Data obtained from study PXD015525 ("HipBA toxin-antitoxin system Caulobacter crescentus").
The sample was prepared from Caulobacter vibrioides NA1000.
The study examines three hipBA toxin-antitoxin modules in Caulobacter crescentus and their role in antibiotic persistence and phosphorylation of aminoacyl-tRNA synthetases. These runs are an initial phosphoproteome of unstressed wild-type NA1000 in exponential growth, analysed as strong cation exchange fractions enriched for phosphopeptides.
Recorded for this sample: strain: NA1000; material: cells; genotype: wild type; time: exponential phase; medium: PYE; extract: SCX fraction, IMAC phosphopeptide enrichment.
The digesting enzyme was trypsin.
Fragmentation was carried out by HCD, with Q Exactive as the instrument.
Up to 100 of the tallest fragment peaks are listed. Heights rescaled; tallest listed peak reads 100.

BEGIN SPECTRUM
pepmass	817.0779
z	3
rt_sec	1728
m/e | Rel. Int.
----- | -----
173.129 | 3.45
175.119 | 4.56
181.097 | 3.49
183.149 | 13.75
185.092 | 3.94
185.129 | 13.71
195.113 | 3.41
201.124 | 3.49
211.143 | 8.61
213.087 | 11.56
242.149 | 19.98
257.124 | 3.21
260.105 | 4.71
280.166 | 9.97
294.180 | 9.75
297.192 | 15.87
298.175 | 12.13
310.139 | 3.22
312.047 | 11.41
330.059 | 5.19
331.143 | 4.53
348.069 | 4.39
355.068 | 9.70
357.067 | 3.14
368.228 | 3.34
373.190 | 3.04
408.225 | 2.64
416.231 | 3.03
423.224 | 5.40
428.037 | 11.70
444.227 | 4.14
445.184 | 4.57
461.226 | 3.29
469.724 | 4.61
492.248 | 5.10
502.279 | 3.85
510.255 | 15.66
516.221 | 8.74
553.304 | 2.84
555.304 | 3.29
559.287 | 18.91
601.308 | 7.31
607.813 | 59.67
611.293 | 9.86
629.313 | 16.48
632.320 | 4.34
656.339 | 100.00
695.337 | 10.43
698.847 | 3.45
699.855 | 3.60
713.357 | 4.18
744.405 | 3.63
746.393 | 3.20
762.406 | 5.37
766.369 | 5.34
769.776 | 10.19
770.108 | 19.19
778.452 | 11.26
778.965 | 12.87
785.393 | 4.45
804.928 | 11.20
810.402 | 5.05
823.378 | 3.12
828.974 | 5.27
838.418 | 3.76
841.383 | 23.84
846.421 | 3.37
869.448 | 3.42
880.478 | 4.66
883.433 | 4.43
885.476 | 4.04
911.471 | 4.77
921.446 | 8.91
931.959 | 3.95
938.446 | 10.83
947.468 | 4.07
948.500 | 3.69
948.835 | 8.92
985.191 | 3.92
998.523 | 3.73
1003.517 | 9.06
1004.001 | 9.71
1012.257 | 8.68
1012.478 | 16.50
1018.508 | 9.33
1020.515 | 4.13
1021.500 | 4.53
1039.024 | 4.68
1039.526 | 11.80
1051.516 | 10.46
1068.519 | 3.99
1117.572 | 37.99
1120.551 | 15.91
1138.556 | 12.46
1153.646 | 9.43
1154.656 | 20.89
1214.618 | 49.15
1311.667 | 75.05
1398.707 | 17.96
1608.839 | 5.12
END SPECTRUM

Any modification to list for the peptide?
Modifications to report: none.

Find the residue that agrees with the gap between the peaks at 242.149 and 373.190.
Subtraction gives 131.041, which matches the residue mass of methionine (M) (131.040).

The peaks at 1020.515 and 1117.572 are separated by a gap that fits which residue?
gap=97.057; residue=proline (P); residue mass=97.053

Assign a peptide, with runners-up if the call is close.
LAGMAGGAPDPLSPPPFELEHAFK
Chance of being right: 99%

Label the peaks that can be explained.
294.180 (y2), 502.279 (y4), 744.405 (y6), 1020.515 (y8), 1117.572 (y9), 559.287 (y9^2), 1214.618 (y10), 607.813 (y10^2), 1311.667 (y11), 656.339 (y11^2), 1398.707 (y12), 699.855 (y12^2), 1608.839 (y14), 804.928 (y14^2), 1003.517 (y19^2), 1039.024 (y20^2), 185.129 (b2), 242.149 (b3), 373.190 (b4), 444.227 (b5), 629.313 (b8), 841.383 (b10), 938.446 (b11), 1051.516 (b12), 1138.556 (b13), 611.293 (b8-18), 823.378 (b10-18), 1120.551 (b13-18), 416.231 (a5), 601.308 (a8), 173.129 (internal LS-28), 183.149 (internal PL-28), 185.092 (internal SP), 195.113 (internal PP), 201.124 (internal LS), 211.143 (internal PL), 213.087 (internal PD), 257.124 (internal AGGA), 260.105 (internal AGM), 280.166 (internal PLS-18), 298.175 (internal PLS), 310.139 (internal PDP), 331.143 (internal AGMA), 423.224 (internal PDPL), 510.255 (internal PDPLS)

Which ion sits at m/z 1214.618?
The peak at m/z 1214.618 is assigned to y10, which represents the last 10 residues (PPFELEHAFK), charge 1+.